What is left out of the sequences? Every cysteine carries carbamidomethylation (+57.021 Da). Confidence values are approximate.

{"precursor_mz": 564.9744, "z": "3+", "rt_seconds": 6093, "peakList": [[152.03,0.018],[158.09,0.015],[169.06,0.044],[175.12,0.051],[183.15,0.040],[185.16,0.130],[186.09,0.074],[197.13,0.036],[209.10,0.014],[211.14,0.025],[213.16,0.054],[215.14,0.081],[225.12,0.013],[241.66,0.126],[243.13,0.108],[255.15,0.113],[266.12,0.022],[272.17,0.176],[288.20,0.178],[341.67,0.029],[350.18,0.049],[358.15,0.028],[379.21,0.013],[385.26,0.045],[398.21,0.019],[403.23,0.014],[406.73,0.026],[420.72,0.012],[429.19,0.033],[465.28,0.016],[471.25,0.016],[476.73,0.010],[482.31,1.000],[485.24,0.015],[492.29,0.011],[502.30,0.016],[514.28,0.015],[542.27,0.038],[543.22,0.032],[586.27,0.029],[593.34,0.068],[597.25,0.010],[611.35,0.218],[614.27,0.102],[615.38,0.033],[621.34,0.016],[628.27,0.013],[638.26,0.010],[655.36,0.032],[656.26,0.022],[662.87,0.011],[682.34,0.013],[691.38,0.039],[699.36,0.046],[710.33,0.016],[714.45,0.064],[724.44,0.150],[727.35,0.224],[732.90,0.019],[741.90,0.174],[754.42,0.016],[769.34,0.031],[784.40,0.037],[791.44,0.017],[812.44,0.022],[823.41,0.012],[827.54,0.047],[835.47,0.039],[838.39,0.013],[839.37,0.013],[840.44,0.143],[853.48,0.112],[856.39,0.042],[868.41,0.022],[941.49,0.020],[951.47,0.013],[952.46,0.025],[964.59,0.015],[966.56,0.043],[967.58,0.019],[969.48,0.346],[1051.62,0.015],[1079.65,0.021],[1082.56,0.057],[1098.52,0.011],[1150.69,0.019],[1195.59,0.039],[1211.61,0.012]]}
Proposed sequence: GQYGHAIIEIEPLPR - 99%
Calculated mass: 1691.8995 Da; Share of listed intensity explained: 73%; Bond coverage: 11 of 14; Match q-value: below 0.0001; Protein: Elongation factor G (fusA, O66428); Location: 507-521; Taxon: Aquifex aeolicus
Marked peaks: a2 at 158.09, b2-17 at 169.06, y1 at 175.12, int. PL-28 at 183.15, b2 at 186.09, int. HA at 209.10, int. PL at 211.14, int. IE-28 at 215.14, int. IE-18 at 225.12, y4^2 at 241.66, int. IE at 243.13, y2-17 at 255.15, int. GHA at 266.12, y2 at 272.17, int. YGH at 358.15, int. GHAI at 379.21, y3 at 385.26, b8^2 at 420.72, int. YGHA at 429.19, y4-17 at 465.28, b9-17^2 at 476.73, y4 at 482.31, b9^2 at 485.24, a6 at 586.27, y5-18 at 593.34, b6-17 at 597.25, y5 at 611.35, b6 at 614.27, a7 at 699.36, b7-17 at 710.33, y6 at 724.44, b7 at 727.35, y13^2 at 754.42, a8 at 812.44, b8-17 at 823.41, y7-18 at 835.47, b8 at 840.44, y7 at 853.48, a9 at 941.49, b9-18 at 951.47, b9-17 at 952.46, y8 at 966.56, b9 at 969.48, y9 at 1079.65, b10 at 1082.56, y10 at 1150.69, b11 at 1211.61

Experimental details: Sample from Aquifex aeolicus. The enzyme used for digestion was trypsin. Recorded with HCD fragmentation (instrument: Q Exactive).